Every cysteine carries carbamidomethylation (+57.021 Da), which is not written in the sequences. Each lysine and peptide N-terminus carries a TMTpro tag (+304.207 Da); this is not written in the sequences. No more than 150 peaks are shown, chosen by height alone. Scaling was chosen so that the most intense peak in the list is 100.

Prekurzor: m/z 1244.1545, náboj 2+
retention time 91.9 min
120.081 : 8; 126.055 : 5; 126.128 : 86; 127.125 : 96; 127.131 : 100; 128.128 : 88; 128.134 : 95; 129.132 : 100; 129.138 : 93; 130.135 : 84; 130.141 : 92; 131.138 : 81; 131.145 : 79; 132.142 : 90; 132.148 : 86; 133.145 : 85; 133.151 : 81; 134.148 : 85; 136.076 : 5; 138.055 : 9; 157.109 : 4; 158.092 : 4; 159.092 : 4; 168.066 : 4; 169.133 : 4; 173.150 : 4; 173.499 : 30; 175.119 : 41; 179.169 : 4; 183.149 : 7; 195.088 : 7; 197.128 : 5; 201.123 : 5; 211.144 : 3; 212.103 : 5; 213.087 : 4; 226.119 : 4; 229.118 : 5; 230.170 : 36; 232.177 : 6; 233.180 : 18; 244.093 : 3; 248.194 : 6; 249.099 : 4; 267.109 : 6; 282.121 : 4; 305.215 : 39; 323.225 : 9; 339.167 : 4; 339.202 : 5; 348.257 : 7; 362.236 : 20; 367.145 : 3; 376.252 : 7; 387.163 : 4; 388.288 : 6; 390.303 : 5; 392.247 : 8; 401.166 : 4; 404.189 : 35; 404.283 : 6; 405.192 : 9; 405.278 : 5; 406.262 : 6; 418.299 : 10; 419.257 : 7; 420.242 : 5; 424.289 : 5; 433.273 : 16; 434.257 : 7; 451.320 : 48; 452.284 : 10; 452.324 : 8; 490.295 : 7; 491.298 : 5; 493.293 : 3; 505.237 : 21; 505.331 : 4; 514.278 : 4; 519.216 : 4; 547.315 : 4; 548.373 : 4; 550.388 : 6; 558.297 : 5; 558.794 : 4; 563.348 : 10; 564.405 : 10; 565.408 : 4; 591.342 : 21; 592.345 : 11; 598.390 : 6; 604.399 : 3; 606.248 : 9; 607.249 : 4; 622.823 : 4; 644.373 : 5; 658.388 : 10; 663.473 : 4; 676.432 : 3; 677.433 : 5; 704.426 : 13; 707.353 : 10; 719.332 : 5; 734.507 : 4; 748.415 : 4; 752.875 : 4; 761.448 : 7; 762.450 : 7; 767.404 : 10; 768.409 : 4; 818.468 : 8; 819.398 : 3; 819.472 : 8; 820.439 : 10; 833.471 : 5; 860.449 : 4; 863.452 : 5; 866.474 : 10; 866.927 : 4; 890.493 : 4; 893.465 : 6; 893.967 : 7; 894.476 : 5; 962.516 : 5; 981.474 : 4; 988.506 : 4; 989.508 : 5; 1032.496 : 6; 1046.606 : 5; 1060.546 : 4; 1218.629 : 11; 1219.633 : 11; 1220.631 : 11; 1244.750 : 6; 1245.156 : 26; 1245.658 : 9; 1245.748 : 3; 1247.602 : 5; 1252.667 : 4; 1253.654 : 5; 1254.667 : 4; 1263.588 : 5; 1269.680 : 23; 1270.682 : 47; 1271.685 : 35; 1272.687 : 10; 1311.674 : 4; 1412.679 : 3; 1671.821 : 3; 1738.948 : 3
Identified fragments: 126.128: reporter ion, 127.125: reporter ion, 127.131: reporter ion, 128.128: reporter ion, 128.134: reporter ion, 129.132: reporter ion, 129.138: reporter ion, 130.135: reporter ion, 130.141: reporter ion, 131.138: reporter ion, 131.145: reporter ion, 132.142: reporter ion, 132.148: reporter ion, 133.145: reporter ion, 133.151: reporter ion, 134.148: reporter ion, 157.109: y1-18, 158.092: y1-17, 175.119: y1, 212.103: internal GGP, 305.215: cleaved tag, 339.202: internal PLAG, 362.236: b1, 387.163: y3-17, 401.166: internal PSTD, 404.189: y3, 405.192: y3 13C, 405.278: a2, 433.273: b2, 452.284: internal PLAGL, 490.295: b3, 519.216: y4, 563.348: a4, 591.342: b4, 592.345: b4 13C, 606.248: y5, 607.249: y5 13C, 676.432: a5, 704.426: b5, 719.332: y6, 761.448: b6, 762.450: b6 13C, 818.468: b7, 819.472: b7 13C, 988.506: y9, 989.508: y9 13C, 1218.629: b11, 1219.633: b11 13C, 1220.631: b11 13C2, 1269.680: y12
Peptide candidates:
#1 GAGTLGGPSTDPLAGLVLSDNDR | 99%
Bond coverage: 14 of 22
Residues whose order the peaks leave open: P8-D11, P12-A14, G15-V17, N21-D22

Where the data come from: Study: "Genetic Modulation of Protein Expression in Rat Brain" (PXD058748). Species: Rattus norvegicus. The sample: material: whole brain. Proteins were cut into peptides with trypsin. Fragmentation was carried out by HCD, with Orbitrap Fusion as the instrument.